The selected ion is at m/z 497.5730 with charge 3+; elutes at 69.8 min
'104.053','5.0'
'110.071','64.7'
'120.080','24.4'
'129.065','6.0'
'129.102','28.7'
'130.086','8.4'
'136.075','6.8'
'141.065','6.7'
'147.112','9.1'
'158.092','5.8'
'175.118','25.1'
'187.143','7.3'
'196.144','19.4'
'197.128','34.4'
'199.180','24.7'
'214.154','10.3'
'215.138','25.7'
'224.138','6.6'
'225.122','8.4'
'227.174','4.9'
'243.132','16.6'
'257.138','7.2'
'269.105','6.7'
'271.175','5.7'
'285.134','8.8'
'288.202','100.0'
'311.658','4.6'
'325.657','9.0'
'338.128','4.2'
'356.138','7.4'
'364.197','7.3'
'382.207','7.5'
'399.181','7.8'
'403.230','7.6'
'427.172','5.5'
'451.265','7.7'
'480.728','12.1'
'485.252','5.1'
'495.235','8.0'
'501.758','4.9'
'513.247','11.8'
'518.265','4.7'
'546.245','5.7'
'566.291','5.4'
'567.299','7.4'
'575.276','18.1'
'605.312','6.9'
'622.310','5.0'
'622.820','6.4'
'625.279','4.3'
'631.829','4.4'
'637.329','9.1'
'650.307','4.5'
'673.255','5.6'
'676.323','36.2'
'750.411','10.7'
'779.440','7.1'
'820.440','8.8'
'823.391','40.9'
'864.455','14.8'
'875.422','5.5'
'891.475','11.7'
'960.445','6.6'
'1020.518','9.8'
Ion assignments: 104.053 = immonium M, 110.071 = immonium H, 120.080 = immonium F, 158.092 = y1-NH3, 175.118 = y1, 214.154 = a2, 224.138 = b2-H2O, 225.122 = b2-NH3, 257.138 = int(HF-CO), 269.105 = int(MH), 271.175 = y2-NH3, 285.134 = int(HF), 288.202 = y2, 325.657 = b6-H2O++, 338.128 = int(SMH-H2O), 356.138 = int(SMH), 382.207 = b4-H2O, 403.230 = y3, 427.172 = int(ASMH), 480.728 = y8++, 513.247 = b5-H2O, 546.245 = y9++, 575.276 = y5, 625.279 = y11++, 650.307 = b6-H2O, 676.323 = y6, 823.391 = y7, 960.445 = y8
Candidates, best first:
* QLASMHFTGDDIR (confidence 0.99)
Calculated mass: 1489.6984 Da
Mass error: -0.8 ppm
Explained intensity: 56%
Cleavages seen: 9 of 12
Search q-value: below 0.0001
Observed mass: 1489.697 Da
Order not shown by the fragments: Q1-L2, A3-S4, G9-D10

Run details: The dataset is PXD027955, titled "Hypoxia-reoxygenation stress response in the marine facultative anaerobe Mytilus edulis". Source species: Mytilus edulis. Sample details: material: digestive gland mitochondria; extract: phosphoprotein enrichment; treatment: hypoxia-reoxygenation (10 min anoxia, 15 min reoxygenation). The digest was prepared with trypsin. Source instrument: Q Exactive.